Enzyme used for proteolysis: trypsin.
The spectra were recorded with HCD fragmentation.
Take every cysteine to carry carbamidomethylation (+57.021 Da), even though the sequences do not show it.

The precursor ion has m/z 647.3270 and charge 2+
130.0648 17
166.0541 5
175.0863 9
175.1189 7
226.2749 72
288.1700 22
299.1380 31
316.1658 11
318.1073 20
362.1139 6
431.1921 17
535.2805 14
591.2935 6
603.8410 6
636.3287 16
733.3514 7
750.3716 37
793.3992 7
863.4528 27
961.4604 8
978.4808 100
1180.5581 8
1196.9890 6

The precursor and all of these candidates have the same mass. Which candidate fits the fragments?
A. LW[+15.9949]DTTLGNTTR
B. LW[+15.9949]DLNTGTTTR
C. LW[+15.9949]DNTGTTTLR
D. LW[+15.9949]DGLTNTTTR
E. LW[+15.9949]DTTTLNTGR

The answer is B, LW[+15.9949]DLNTGTTTR. Counting the matched b and y ions gives 6 for A, 9 for B, 6 for C, 6 for D and 7 for E.

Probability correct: 90%
Peak annotations:
978.4808: y9
750.3716: y7
863.4528: y8
288.1700: a2
318.1073: W[+15.9949]D internal
431.1921: b3
636.3287: y6
535.2805: y5
316.1658: b2
961.4604: y9-NH3
1180.5581: y10
733.3514: y7-NH3
175.1189: y1